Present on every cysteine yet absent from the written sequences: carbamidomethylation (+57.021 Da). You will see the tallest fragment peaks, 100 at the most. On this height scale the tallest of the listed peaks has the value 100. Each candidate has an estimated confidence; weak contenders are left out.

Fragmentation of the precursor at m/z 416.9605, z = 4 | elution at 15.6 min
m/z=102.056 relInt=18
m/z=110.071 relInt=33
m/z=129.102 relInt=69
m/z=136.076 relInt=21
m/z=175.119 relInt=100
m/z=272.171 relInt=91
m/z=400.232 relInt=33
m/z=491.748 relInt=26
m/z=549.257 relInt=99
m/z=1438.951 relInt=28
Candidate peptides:
1. HRELIM(ox)GEDPAQPR: 90%
Monoisotopic mass: 1663.8100 Da; Mass error: +1.7 ppm; Intensity explained: 77%; Bond coverage: 5 of 13; Source protein: Chromodomain-helicase-DNA-binding protein 3 (CHD3, Q12873); Organism: Homo sapiens; Residues the ladder does not order: H1-E8, P10-A11
Annotation:
175.12	y1
272.17	y2
400.23	y3
491.75	b8 2+
549.26	b9 2+
102.06	Imm-E
110.07	Imm-H

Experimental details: Origin (species): Homo sapiens. Sample conditions: strain: 5-8F nasopharyngeal carcinoma cell line; material: cell lysate; health: nasopharyngeal carcinoma; extract: anti-EphA2 co-immunoprecipitate, SDS-PAGE in-gel tryptic digest. The proteins had been digested by trypsin. Which instrument and fragmentation? Q Exactive and HCD.